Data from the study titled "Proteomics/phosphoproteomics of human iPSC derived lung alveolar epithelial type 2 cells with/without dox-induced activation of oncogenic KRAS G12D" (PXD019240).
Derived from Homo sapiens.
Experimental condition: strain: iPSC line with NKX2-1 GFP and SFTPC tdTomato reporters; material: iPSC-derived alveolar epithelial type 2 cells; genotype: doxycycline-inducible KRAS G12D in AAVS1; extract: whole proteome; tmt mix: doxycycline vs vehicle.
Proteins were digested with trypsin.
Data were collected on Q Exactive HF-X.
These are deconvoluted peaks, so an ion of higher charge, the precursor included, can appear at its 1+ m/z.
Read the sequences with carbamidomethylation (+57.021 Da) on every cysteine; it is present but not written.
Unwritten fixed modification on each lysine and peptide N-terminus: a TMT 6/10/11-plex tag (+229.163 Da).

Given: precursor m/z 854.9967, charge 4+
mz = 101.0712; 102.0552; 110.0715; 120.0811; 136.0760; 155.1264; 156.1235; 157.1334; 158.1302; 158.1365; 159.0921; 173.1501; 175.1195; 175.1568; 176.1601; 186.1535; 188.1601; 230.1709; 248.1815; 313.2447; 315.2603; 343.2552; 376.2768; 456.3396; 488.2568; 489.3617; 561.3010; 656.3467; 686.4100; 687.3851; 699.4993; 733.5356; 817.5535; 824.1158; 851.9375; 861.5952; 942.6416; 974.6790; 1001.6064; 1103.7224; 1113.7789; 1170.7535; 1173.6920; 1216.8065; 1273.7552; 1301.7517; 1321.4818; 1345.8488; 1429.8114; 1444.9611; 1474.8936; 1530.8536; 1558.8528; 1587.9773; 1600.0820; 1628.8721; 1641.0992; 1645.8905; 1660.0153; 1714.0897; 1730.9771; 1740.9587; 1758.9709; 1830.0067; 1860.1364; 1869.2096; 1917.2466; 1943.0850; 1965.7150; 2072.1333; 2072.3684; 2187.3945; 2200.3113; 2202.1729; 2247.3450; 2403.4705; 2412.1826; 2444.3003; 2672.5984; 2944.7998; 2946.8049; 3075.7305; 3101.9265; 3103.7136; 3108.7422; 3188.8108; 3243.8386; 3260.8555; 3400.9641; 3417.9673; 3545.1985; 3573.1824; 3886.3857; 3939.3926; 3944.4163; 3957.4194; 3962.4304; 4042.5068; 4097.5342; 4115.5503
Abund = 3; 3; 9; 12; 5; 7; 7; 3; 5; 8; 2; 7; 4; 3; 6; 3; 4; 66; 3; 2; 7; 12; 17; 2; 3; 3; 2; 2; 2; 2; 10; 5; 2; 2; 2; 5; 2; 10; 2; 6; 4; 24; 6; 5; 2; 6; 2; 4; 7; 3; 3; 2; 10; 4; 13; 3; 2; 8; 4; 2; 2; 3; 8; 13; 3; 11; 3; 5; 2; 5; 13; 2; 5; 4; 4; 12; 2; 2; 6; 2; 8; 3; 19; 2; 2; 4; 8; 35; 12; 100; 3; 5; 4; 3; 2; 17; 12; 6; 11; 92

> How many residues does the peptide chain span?
21 residues.

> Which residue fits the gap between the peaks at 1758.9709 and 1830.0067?
The separation is 71.0358, consistent with alanine (A) at residue mass 71.0371.

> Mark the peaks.
y1 +K: 376.2768
y2 +K: 733.5356
y3 +Q: 861.5952
y4 +L: 974.6790
y5 +E: 1103.7224
y6 +L: 1216.8065
y7 +E: 1345.8488
y8 +E: 1474.8936
y9 +L: 1587.9773
b1 +I: 343.2552
b4 +SQE: 687.3851
b6 +KE: 1173.6920
b7 +Q: 1301.7517
b8 +Q: 1429.8114
b9 +E: 1558.8528
b10 +S: 1645.8905
b11 +L: 1758.9709
b12 +A: 1830.0067
b13 +L: 1943.0850
b14 +E: 2072.1333
b10-NH3: 1628.8721
b11-H2O: 1740.9587
a1: 315.2603
a7: 1273.7552
a9: 1530.8536
a11: 1730.9771
Q immonium: 101.0712
E immonium: 102.0552
cleaved tag: 230.1709

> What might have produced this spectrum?
ISQEKEQQESLALEELELQKK [high]